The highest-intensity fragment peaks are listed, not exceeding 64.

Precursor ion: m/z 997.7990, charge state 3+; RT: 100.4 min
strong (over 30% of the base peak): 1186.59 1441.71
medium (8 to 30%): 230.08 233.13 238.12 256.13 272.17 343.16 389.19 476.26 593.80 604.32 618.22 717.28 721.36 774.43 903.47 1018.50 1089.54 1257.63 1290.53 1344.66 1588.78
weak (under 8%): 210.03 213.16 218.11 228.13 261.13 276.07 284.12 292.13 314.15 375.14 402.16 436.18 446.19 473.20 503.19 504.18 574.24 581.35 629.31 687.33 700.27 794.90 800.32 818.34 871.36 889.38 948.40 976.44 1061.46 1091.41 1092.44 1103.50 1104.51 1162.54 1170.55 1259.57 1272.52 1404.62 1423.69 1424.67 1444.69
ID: NDLC(+57.02)DVTASDAQIFPSAPADEGLQGFPR (confidence 99%)
Mods: carbamidomethylation on C4; Precursor error: +1.2 ppm; Intensity explained: 79%; Bond coverage: 20 of 27; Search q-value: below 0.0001; Order taken from the database: N1-D2, S9-Q12, G22-L23, G25-F26, P27-R28
Peak identities: y2 +PR = 272.17, y4 +GF = 476.26, y5 +Q = 604.32, y7 +GL = 774.43, y8 +E = 903.47, y9 +D = 1018.50, y10 +A = 1089.54, y11 +P = 1186.59, y11²⁺ = 593.80, y12 +A = 1257.63, y12²⁺ = 629.31, y13 +S = 1344.66, y14 +P = 1441.71, y14²⁺ = 721.36, y15 +F = 1588.78, y15²⁺ = 794.90, b2 +ND = 230.08, b3 +L = 343.16, b4 +C(+57.02) = 503.19, b5 +D = 618.22, b6 +V = 717.28, b7 +T = 818.34, b8 +A = 889.38, b12 = 1290.53, y14-H2O = 1423.69, y14-NH3 = 1424.67, b6-NH3 = 700.27, b7-H2O = 800.32, b8-H2O = 871.36, b12-H2O = 1272.52, PSA-H2O internal = 238.12, PSA internal = 256.13, C(+57.02)D internal = 276.07, PAD internal = 284.12, SDAQ internal = 402.16, DLC(+57.02)D internal = 504.18

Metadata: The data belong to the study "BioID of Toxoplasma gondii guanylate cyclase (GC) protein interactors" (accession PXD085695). Organism of origin: Toxoplasma gondii RH. Conditions of this sample: strain: RH; material: tachyzoites (purified from human foreskin fibroblasts); treatment: biotin 160 µM; time: 18 h; medium: D10 medium on human foreskin fibroblasts; extract: streptavidin pull-down of biotinylated proteins, on-bead trypsin digest. The peptides come from proteins digested with trypsin. The instrument used was Q Exactive.